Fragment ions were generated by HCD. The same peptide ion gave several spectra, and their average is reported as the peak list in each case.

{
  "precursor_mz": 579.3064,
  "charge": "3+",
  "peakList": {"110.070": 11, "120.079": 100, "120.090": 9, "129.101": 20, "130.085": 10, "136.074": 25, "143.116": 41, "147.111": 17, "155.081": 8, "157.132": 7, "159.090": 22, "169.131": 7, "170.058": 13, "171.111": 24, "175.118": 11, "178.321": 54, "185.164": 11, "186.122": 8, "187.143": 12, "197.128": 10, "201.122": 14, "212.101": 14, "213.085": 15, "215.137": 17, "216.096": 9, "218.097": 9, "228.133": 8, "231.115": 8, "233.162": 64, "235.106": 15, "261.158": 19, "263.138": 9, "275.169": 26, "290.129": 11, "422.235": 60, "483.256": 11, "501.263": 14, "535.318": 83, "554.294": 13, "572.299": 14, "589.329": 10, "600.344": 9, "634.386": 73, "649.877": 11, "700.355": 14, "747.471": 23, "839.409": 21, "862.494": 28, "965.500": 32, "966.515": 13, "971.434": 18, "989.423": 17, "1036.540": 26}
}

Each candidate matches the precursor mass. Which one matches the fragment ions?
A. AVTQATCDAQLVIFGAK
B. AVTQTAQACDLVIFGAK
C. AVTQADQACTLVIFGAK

Option B.

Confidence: very strong, 99%
Ions assigned:
ion	m/z
F immonium	120.079
y1-H2O	129.101
y1-NH3	130.085
a2	143.116
y1	147.111
b2	171.111
y2-NH3	201.122
int. IF-CO	233.162
int. IF	261.158
y3	275.169
y4	422.235
y9++	483.256
b5	501.263
y5	535.318
b6	572.299
y6	634.386
b7	700.355
y7	747.471
y8	862.494
y9	965.500
y9 M+1	966.515
b10	989.423
y10	1036.540